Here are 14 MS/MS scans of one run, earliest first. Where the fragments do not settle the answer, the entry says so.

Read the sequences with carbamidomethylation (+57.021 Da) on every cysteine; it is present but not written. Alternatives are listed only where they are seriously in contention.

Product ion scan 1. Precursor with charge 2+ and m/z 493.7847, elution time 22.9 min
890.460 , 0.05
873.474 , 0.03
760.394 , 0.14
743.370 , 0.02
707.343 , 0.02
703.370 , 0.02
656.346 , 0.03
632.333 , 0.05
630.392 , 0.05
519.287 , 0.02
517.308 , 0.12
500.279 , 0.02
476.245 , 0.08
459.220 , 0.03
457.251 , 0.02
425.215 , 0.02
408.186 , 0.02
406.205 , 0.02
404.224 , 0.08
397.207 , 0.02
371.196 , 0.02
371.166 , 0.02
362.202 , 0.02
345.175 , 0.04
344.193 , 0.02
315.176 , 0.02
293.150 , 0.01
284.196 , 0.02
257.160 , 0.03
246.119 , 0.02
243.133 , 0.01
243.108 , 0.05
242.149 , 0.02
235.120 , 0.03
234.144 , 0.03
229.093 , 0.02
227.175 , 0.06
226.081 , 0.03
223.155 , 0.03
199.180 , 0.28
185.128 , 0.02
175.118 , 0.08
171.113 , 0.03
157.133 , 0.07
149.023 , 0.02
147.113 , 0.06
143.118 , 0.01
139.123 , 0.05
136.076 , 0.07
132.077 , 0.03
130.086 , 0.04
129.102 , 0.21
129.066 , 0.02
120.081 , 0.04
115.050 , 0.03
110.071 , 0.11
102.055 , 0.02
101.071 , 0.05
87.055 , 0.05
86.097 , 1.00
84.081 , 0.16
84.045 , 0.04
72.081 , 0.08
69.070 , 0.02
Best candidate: ILGAGVNQSK (confidence 0.99)
Mods: none | Calculated monoisotopic mass: 985.5556 Da | Precursor mass error: -0.8 ppm | Source protein: T-complex protein 1 subunit theta (G4VPS5) | Location: 207-216 | Protein's organism: Schistosoma mansoni | Order taken from the database: G5-V6
Labelled peaks: 72.081 imm V | 84.045 imm Q-NH3 | 84.081 imm K-NH3 | 86.097 imm L/I | 87.055 imm N | 101.071 imm Q | 129.066 int. GA | 129.102 y1-H2O | 130.086 y1-NH3 | 143.118 int. LG-CO | 147.113 y1 | 171.113 int. LG | 199.180 a2 | 227.175 b2 | 234.144 y2 | 242.149 int. LGA | 243.108 int. NQ | 284.196 b3 | 344.193 y3-H2O | 345.175 y3-NH3 | 362.202 y3 | 459.220 y4-NH3 | 476.245 y4 | 632.333 y6 | 703.370 y7 | 743.370 y8-NH3 | 760.394 y8 | 873.474 y9

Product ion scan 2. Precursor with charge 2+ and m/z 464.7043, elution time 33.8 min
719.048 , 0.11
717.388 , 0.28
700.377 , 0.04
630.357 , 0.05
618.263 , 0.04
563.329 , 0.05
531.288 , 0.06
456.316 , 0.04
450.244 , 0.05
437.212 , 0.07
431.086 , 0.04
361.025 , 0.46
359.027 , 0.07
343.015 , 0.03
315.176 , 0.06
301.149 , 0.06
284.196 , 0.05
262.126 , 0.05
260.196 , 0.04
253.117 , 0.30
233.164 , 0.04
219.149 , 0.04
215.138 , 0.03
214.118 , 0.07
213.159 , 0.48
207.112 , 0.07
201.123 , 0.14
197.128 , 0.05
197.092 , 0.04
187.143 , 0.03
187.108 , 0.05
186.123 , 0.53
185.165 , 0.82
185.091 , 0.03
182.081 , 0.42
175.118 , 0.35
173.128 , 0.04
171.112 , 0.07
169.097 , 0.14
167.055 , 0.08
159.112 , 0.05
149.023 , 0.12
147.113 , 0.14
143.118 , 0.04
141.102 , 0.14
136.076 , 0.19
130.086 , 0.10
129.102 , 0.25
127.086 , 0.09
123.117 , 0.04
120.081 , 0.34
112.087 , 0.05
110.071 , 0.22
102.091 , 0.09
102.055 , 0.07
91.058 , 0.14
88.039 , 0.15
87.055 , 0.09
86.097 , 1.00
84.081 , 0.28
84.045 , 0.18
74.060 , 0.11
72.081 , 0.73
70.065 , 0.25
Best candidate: VFDMM[+15.9949]NR (confidence 0.35); or VFDM[+15.9949]MNR (confidence 0.25)
Labelled peaks, assuming the first: 72.081 imm V | 87.055 imm N | 88.039 imm D | 112.087 imm R-NH3 | 120.081 imm F | 175.118 y1 | 219.149 a2 | 618.263 y5-CH4SO

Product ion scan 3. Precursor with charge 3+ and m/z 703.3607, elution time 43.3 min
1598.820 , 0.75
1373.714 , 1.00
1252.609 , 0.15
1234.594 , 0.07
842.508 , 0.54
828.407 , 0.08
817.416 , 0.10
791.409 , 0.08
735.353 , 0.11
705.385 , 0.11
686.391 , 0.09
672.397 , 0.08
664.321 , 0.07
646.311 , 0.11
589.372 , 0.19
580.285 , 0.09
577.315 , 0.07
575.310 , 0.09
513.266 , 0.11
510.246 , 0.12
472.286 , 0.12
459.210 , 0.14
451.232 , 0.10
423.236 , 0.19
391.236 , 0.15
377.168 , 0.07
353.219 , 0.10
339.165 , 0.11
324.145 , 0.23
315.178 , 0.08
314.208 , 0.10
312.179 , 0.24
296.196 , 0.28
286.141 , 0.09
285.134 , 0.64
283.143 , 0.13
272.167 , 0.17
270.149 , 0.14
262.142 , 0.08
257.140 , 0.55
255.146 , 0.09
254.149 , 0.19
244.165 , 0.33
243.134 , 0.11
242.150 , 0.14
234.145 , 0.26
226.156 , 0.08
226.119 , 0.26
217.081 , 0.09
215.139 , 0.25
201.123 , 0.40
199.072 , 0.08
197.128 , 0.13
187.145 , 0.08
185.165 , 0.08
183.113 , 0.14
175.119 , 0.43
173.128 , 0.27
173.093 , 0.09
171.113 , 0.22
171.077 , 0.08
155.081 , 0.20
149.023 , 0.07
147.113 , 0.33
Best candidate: HFGPAPGAPSSHTRPYTISK (confidence 0.90)
Mods: none | Calculated monoisotopic mass: 2107.0599 Da | Precursor mass error: +0.2 ppm | Order taken from the database: H1-F2, G3-A5, P6-G7, P9-I18
Labelled peaks: 147.113 y1 | 226.119 int. GPA | 234.145 y2 | 257.140 a2 | 285.134 b2 | 324.145 b3-H2O | 510.246 b5 | 646.311 b7-H2O | 664.321 b7 | 735.353 b8 | 791.409 y15-NH3++ | 1373.714 y12 | 1598.820 y15

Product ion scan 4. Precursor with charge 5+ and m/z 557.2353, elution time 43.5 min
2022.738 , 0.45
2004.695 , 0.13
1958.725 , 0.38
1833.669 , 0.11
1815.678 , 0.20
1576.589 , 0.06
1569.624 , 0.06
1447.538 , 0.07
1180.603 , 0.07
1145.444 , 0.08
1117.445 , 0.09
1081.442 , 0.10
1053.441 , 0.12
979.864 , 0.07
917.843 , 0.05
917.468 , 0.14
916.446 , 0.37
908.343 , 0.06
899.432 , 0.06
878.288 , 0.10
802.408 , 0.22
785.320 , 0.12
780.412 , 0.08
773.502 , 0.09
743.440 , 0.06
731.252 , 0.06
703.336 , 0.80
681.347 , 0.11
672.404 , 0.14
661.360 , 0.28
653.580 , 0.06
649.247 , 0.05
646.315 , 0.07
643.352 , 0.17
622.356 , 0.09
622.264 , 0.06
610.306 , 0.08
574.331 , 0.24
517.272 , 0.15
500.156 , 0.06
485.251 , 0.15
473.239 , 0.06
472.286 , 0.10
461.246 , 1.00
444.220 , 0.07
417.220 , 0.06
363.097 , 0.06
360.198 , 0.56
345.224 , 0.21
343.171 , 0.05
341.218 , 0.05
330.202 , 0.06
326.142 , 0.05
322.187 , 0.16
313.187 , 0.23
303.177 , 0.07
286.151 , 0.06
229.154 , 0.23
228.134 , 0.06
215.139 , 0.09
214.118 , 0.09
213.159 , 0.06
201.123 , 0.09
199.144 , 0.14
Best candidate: [+42.0106]-M[+15.9949]EQEHHTGHFACHSCDVSLTGQR (confidence 0.90)
Mods: acetylation on the N-terminus and oxidation on M1 | Calculated monoisotopic mass: 2781.1442 Da | Precursor mass error: -1.5 ppm | Order taken from the database: M1-H9, F10-D16, Q22-R23
Labelled peaks: 286.151 y2-NH3 | 303.177 y2 | 343.171 y3-NH3 | 360.198 y3 | 363.097 int. SCD | 444.220 y4-NH3 | 461.246 y4 | 500.156 int. HSCD | 574.331 y5 | 643.352 y6-H2O | 661.360 y6 | 1081.442 b9-CH4SO | 1117.445 a9 | 1145.444 b9 | 1958.725 b16-CH4SO | 2004.695 b16-H2O | 2022.738 b16

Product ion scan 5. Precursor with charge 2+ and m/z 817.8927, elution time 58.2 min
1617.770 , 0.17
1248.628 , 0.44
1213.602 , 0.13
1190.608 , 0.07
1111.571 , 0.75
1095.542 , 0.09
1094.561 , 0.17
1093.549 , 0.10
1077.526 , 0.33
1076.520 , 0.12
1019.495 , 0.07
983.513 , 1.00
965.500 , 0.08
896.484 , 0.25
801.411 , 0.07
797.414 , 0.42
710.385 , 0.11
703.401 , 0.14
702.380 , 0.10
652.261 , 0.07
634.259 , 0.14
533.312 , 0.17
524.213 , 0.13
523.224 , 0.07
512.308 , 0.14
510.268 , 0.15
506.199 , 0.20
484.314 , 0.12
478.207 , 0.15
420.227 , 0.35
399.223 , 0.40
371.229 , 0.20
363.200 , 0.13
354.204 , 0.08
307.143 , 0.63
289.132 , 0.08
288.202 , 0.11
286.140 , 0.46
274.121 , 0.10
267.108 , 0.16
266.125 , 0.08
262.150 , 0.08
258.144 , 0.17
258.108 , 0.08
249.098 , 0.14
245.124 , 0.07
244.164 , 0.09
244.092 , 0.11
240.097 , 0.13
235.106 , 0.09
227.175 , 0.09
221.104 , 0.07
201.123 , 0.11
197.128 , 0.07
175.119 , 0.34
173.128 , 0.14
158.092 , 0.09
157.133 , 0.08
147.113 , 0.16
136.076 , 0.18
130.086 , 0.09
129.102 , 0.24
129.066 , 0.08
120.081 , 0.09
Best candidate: EQEHQSVSSIFTSR (confidence 0.99)
Mods: none | Calculated monoisotopic mass: 1633.7696 Da | Precursor mass error: +0.8 ppm | Source protein: MFS domain-containing protein (A0A3Q0KP03) | Location: 16-29 | Protein's organism: Schistosoma mansoni | Order taken from the database: E1-Q2, S9-I10
Labelled peaks: 120.081 imm F | 158.092 y1-NH3 | 173.128 int. SI-CO | 175.119 y1 | 201.123 int. SI | 240.097 b2-H2O | 245.124 y2-NH3 | 249.098 int. EH-H2O | 258.108 b2 | 262.150 y2 | 266.125 int. HQ | 267.108 int. EH | 363.200 y3 | 506.199 b4-H2O | 510.268 y4 | 523.224 int. QEHQ | 524.213 b4 | 634.259 b5-H2O | 652.261 b5 | 710.385 y6 | 797.414 y7 | 896.484 y8 | 965.500 y9-H2O | 983.513 y9 | 1093.549 y10-H2O | 1094.561 y10-NH3 | 1111.571 y10 | 1248.628 y11

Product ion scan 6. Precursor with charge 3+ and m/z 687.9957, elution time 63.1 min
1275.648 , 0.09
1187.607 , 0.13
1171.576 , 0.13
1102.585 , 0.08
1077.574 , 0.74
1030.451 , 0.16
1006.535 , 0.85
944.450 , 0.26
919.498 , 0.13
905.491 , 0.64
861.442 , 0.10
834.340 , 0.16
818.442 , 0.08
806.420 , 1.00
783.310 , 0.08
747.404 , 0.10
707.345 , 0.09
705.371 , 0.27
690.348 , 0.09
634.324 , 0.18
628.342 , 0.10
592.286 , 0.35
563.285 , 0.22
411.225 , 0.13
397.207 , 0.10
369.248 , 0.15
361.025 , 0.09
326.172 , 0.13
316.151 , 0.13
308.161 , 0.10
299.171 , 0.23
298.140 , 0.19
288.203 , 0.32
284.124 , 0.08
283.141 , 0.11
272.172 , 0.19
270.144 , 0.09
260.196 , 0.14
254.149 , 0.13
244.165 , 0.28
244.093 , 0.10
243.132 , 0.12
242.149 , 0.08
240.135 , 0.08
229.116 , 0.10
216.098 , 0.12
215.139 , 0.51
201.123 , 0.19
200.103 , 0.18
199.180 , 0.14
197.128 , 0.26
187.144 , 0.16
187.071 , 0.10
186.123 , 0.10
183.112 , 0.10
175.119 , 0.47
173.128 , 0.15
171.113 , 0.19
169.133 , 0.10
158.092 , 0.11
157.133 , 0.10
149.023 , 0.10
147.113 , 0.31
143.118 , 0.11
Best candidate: M[+15.9949]M[+15.9949]HASEQLLQTHYEALK (confidence 0.90)
Mods: oxidation on M1 and oxidation on M2 | Calculated monoisotopic mass: 2060.9659 Da | Precursor mass error: -0.3 ppm | Source protein: Nucleoside diphosphate kinase (Smp_092750, A0A3Q0KJ78) | Location: 31-47 | Protein's organism: Schistosoma mansoni | Order taken from the database: M1-L8, L9-Q10, T11-A15
Labelled peaks: 147.113 y1 | 260.196 y2 | 783.310 b7-CH4SO | 861.442 y7 | 1102.585 y9
Apparently also in the isolation window: VAQATVTIMNTAR (2+), giving 171.113 b2 | 175.119 y1 | 299.171 b3 | 592.286 y5 | 705.371 y6 | 806.420 y7 | 905.491 y8 | 1006.535 y9 | 1077.574 y10

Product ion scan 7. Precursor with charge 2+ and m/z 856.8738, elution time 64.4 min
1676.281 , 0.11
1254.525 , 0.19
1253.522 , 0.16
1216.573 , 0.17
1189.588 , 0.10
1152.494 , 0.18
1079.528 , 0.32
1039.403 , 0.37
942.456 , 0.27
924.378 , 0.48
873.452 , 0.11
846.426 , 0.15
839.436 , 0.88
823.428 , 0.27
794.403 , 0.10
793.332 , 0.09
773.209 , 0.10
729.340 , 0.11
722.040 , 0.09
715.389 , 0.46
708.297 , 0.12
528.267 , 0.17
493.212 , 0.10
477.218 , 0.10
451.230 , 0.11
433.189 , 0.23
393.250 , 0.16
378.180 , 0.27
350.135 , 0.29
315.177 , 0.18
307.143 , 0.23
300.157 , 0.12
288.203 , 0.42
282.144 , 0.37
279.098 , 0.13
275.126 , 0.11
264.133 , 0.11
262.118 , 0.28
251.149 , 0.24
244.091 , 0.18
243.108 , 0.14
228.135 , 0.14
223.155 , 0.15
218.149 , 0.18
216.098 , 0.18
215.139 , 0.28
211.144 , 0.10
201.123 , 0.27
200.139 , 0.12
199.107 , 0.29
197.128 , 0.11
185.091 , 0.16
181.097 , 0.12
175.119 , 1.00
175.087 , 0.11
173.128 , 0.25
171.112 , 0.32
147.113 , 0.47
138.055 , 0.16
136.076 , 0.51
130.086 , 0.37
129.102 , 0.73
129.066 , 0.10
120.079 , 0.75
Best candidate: FNPTTLDSENTDACK (confidence 0.99)
Mods: only the fixed ones | Calculated monoisotopic mass: 1711.7359 Da | Precursor mass error: -1.7 ppm | Order taken from the database: F1-N2, P3-T4, S8-E9, N10-T11
Labelled peaks: 120.079 imm F | 129.102 y1-H2O | 130.086 y1-NH3 | 147.113 y1 | 262.118 b2 | 282.144 int. PTT-H2O | 300.157 int. PTT | 307.143 y2 | 378.180 y3 | 493.212 y4 | 528.267 int. PTTLD | 708.297 y6 | 924.378 y8 | 1039.403 y9 | 1152.494 y10 | 1253.522 y11 | 1254.525 y11 isotope

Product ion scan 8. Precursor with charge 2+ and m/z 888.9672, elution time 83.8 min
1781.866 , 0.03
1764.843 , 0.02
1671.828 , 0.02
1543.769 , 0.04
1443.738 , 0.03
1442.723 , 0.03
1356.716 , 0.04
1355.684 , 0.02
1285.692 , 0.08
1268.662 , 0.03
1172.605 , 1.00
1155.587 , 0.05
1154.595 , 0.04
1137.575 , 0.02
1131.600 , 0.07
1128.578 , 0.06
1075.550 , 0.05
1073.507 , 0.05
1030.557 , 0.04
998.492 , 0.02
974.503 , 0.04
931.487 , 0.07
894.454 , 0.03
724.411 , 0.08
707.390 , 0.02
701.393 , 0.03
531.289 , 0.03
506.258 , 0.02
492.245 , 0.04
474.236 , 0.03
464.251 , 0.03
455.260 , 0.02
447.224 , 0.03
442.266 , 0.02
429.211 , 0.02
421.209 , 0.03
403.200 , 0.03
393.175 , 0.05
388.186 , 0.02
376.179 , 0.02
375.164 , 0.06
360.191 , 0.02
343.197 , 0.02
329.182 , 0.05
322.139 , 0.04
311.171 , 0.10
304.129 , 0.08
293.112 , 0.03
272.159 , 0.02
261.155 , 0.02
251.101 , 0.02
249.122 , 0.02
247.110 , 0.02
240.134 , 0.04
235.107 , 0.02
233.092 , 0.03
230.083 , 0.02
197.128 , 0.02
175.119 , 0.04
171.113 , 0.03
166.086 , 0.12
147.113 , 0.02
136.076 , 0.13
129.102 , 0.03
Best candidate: VAYSAIPTSYPTHTLR (confidence 0.99)
Mods: none | Calculated monoisotopic mass: 1775.9206 Da | Precursor mass error: -0.4 ppm | Source protein: Putative cop-coated vesicle membrane protein P24 (Emp24/gp25l family) (G4V867) | Location: 206-221 | Protein's organism: Schistosoma mansoni | Order taken from the database: V1-A2, Y3-S4, S9-Y10, P11-L15
Labelled peaks: 136.076 imm Y | 171.113 b2 | 175.119 y1 | 233.092 int. YS-H2O | 235.107 int. AY | 251.101 int. YS | 272.159 int. SAI | 304.129 int. AYS-H2O | 322.139 int. AYS | 393.175 int. AYSA | 403.200 b4-H2O | 421.209 b4 | 464.251 a5 | 474.236 b5-H2O | 492.245 b5 | 707.390 y6-NH3 | 724.411 y6 | 974.503 y8 | 1075.550 y9 | 1154.595 y10-H2O | 1155.587 y10-NH3 | 1172.605 y10 | 1268.662 y11-NH3 | 1285.692 y11 | 1356.716 y12

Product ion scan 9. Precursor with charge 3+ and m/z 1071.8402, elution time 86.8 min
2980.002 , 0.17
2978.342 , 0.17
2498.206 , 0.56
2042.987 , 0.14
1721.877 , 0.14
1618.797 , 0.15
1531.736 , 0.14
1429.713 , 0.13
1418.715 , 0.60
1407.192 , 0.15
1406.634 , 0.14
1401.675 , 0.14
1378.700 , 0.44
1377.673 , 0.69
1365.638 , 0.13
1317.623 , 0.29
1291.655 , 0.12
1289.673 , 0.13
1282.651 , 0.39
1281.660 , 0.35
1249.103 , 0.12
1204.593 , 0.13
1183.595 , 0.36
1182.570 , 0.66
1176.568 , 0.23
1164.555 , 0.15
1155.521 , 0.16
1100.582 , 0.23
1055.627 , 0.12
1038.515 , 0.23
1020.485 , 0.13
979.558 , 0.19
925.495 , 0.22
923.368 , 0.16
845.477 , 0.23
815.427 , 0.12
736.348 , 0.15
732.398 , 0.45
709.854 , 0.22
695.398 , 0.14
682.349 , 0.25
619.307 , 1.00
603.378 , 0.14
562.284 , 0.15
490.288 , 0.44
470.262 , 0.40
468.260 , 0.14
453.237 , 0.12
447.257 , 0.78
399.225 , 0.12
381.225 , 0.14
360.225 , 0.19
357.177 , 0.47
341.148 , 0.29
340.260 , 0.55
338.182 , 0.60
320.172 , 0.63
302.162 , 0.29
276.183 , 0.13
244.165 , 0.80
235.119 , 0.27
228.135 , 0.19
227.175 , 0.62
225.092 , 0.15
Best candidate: ISHPENM[+15.9949]ESINLGDEIHVEQTENISHPK (confidence 0.90)
Mods: oxidation on M7 | Calculated monoisotopic mass: 3212.5044 Da | Precursor mass error: -1.8 ppm | Order taken from the database: I1-H3, P4-I16, E19-I24, P27-K28
Labelled peaks: 244.165 y2 | 320.172 b3-H2O | 338.182 b3 | 341.148 int. PEN | 357.177 int. VEQ | 381.225 y3 | 468.260 y4 | 709.854 y12++ | 1164.555 y10-H2O | 1182.570 y10 | 1281.660 y11 | 1401.675 y12-NH3 | 1418.715 y12 | 2042.987 y18-NH3

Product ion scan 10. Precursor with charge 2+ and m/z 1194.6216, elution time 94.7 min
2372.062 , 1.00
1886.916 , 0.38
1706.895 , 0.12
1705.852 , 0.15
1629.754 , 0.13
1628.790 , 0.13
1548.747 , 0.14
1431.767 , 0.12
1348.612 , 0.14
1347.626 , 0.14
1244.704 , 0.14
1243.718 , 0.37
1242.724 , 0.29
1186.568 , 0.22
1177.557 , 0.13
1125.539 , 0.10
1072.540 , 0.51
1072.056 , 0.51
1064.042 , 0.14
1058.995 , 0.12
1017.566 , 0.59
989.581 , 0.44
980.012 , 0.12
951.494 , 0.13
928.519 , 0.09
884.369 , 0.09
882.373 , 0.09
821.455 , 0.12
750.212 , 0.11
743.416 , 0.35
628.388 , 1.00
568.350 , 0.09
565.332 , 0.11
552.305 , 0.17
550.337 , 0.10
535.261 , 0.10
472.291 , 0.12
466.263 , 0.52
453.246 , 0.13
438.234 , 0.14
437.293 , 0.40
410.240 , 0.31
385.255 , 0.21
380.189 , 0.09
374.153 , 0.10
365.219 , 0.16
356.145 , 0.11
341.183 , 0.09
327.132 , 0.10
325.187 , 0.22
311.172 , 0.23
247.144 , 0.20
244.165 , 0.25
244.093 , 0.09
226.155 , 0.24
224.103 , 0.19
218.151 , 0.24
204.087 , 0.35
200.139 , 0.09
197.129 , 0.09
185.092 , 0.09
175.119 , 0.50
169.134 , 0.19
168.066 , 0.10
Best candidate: VFPSGPVNCTSPKPVQQVTFAK (confidence 0.90)
Mods: only the fixed ones | Calculated monoisotopic mass: 2387.2308 Da | Precursor mass error: -0.9 ppm | Order taken from the database: V1-F2, P3-S11, P12-K13, P14-V15, A21-K22
Labelled peaks: 200.139 y2-H2O | 218.151 y2 | 247.144 b2 | 365.219 y3 | 466.263 y4 | 565.332 y5 | 821.455 y7 | 1017.566 y9 | 1242.724 y11 | 1243.718 y11 isotope

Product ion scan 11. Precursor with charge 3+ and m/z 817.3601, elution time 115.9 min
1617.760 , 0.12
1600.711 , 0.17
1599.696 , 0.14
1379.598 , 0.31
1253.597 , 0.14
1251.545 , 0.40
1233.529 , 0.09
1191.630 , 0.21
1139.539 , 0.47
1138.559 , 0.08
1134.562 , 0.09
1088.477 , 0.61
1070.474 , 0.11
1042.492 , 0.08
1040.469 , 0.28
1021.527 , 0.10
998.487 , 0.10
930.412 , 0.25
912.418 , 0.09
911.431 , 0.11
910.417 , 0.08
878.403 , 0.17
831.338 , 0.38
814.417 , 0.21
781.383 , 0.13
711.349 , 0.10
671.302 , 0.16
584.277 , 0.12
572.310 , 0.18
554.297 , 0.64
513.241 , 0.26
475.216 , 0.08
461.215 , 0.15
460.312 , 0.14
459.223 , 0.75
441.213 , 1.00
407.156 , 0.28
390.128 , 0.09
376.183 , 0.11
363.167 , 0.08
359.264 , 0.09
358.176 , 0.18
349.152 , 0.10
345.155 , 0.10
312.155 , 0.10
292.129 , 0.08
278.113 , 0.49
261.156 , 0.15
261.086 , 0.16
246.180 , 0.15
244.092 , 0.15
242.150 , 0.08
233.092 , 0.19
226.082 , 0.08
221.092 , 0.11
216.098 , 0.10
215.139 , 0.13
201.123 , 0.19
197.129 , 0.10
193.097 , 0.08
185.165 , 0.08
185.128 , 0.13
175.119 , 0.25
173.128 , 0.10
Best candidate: YNELSMIGYGAYGTVCSAHDNK (confidence 0.99)
Mods: only the fixed ones | Calculated monoisotopic mass: 2449.0678 Da | Precursor mass error: -3.8 ppm | Order taken from the database: Y1-N2, L4-I7, G8-Y9, G10-A11, G13-T14, N21-K22
Labelled peaks: 261.086 b2-NH3 | 261.156 y2 | 278.113 b2 | 292.129 int. YGA | 349.152 int. GYGA | 358.176 y3-H2O | 376.183 y3 | 390.128 b3-NH3 | 407.156 b3 | 513.241 y4 | 584.277 y5 | 671.302 y6 | 831.338 y7 | 930.412 y8 | 1070.474 y10-H2O | 1088.477 y10 | 1233.529 y11-H2O | 1251.545 y11 | 1379.598 y13 | 1599.696 y15 | 1600.711 y15 isotope

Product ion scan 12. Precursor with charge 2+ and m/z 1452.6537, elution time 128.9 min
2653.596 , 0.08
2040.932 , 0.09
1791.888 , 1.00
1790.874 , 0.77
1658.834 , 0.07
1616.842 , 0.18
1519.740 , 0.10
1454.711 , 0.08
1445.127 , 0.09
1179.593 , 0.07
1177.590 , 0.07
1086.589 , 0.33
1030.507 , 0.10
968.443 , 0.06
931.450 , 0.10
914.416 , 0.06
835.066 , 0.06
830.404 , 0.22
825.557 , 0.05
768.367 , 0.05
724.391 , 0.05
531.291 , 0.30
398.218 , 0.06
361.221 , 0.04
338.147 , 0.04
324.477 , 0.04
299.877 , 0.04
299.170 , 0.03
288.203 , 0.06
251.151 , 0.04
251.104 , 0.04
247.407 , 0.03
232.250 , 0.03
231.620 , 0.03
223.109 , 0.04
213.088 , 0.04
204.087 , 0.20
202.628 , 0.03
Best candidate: SMVDDAVFCHSHNNLFVTPSDNELR (confidence 0.90)
Mods: only the fixed ones | Calculated monoisotopic mass: 2903.2967 Da | Precursor mass error: -1.3 ppm | Order taken from the database: S1-L15, P19-D21, N22-E23, L24-R25
Labelled peaks: 288.203 y2 | 531.291 y4 | 830.404 y7 | 914.416 y8-NH3 | 931.450 y8 | 1030.507 y9 | 1177.590 y10

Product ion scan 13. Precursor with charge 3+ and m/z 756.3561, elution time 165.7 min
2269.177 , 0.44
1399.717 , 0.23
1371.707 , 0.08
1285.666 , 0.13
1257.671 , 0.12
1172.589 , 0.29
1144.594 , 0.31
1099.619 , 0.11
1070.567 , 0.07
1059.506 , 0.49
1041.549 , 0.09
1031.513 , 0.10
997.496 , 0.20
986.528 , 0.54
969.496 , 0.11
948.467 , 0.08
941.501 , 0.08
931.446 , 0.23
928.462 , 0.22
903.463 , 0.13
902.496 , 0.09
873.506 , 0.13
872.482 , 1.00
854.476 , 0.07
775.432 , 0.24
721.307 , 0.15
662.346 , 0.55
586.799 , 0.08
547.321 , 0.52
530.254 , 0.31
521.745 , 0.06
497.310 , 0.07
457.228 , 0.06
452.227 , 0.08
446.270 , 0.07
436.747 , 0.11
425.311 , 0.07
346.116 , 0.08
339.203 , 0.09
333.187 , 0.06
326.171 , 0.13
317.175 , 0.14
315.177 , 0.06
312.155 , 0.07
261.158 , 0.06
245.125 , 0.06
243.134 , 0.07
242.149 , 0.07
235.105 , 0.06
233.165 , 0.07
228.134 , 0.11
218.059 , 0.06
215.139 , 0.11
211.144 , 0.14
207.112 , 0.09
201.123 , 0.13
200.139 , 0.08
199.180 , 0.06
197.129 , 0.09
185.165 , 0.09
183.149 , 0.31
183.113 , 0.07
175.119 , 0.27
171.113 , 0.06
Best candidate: GCQVIACSTDSVYAHLAWTK (confidence 0.45)
Labelled peaks: 218.059 b2 | 346.116 b3 | 1070.567 y9-H2O

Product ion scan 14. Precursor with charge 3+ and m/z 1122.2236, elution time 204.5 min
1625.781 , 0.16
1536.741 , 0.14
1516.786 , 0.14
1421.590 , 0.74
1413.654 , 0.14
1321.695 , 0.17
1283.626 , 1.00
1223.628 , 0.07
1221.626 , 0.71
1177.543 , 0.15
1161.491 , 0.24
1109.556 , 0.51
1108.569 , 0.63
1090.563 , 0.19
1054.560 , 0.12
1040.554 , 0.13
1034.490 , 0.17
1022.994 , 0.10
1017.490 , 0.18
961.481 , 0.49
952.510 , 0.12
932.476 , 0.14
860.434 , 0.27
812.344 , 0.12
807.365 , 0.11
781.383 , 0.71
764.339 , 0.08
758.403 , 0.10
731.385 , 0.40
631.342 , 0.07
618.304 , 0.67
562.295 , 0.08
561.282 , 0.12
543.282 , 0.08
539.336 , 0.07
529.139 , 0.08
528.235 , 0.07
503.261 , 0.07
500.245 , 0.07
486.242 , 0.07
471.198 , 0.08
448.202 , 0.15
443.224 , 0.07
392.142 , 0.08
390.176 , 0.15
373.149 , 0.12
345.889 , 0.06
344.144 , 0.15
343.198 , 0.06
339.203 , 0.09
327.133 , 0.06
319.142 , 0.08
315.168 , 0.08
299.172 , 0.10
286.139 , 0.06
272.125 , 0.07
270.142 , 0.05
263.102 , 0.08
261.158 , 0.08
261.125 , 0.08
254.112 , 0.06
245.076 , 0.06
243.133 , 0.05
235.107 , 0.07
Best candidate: ANFGIPRPVSEDPSSVFDEVIFTELGLDDAK (confidence 0.90)
Mods: none | Calculated monoisotopic mass: 3363.6511 Da | Precursor mass error: -0.6 ppm | Source protein: Uncharacterized protein (A0A5K4FCX7) | Location: 527-557 | Protein's organism: Schistosoma mansoni | Order taken from the database: A1-F3, P6-D12, P13-E19, D28-K31
Labelled peaks: 235.107 int. FD-CO | 243.133 int. EL | 245.076 int. ED | 254.112 int. PSS-H2O | 261.158 int. IF | 263.102 int. FD | 272.125 int. PSS | 286.139 int. GLD | 315.168 y3-H2O | 319.142 int. NFG | 344.144 int. DEV | 373.149 b4-NH3 | 390.176 b4 | 392.142 int. FDE | 448.202 y4 | 486.242 b5-NH3 | 503.261 b5 | 543.282 y5-H2O | 561.282 y5 | 618.304 y6 | 731.385 y7 | 860.434 y8 | 961.481 y9 | 1022.994 b19++ | 1108.569 y10 | 1221.626 y11 | 1283.626 b12 | 1516.786 y28++ | 1536.741 b15-H2O

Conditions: Source species: Schistosoma mansoni. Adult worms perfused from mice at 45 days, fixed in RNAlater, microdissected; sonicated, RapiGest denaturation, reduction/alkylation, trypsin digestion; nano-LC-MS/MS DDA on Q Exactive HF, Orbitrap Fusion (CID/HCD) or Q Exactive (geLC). Recorded for this sample: material: male head; time: adult, 45 days after mouse infection; sex: male. Protein cleavage by trypsin.